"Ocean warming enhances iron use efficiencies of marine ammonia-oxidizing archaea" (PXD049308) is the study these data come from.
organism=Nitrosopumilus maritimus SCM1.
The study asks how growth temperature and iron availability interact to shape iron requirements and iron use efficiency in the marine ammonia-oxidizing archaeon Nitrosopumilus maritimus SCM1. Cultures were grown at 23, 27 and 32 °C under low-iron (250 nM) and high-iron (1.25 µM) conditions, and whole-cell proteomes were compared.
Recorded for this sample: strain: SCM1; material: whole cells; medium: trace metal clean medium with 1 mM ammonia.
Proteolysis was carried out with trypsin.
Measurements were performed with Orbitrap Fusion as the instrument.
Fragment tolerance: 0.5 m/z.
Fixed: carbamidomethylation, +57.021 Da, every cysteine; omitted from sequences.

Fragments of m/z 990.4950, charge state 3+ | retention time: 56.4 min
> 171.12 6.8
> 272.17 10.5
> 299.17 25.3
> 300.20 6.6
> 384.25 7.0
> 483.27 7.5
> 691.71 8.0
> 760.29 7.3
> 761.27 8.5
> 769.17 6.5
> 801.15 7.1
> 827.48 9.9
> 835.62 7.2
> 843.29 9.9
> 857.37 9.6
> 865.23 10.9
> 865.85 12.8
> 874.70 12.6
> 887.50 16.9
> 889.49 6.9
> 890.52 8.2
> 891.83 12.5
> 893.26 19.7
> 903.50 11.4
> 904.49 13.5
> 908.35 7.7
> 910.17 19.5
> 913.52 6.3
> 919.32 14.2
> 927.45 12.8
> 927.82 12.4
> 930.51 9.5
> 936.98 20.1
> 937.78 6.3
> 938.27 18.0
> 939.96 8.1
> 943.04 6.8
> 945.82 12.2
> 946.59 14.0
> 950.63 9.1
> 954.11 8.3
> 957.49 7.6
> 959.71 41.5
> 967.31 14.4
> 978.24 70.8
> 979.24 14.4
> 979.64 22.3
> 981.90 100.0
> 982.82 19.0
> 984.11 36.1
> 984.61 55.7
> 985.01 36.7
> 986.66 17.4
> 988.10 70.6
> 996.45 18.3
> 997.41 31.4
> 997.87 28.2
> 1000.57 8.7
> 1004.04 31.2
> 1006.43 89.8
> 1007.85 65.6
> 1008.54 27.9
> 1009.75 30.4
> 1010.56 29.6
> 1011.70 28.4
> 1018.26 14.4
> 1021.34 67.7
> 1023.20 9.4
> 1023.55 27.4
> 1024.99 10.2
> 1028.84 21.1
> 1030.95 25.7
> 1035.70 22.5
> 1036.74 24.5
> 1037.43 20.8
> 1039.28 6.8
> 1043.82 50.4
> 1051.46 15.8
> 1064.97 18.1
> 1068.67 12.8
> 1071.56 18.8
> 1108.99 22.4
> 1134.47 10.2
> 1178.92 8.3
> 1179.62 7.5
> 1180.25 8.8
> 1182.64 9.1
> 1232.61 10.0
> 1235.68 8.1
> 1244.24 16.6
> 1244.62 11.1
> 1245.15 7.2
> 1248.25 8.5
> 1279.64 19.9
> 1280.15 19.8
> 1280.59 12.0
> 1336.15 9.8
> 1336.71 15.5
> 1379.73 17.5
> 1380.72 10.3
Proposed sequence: VAQIAEDEDVDAIAM[+15.9949]SLLNGAHGTLFPR (0.90)
PTMs: oxidation on M15 | Theoretical neutral mass: 2968.4600 Da | Intensity explained: 18% | Bond coverage: 15 of 27 | Protein: Cobalamin B12-binding domain protein (Nmar_0958, A9A2E3) | Residues: 52-79 | Residues whose order the peaks leave open: D7-V10, A14-L17, L18-N19, H22-F26, P27-R28
Labelled peaks:
272.17: y2 +PR
827.48: y7
1182.64: y11
801.15: y15++
857.37: y16++ +I
893.26: y17++ +A
950.63: y18++ +D
1179.62: y22++
1244.24: y23++ +E
1279.64: y24++ +A
1336.15: y25++ +I
957.49: y27+++ +AQ
171.12: b2 +VA
299.17: b3 +Q
483.27: b5 +IA
1007.85: b19++
1036.74: b20++ +G
1051.46: y10-H2O
384.25: a4
984.61: precursor-H2O+++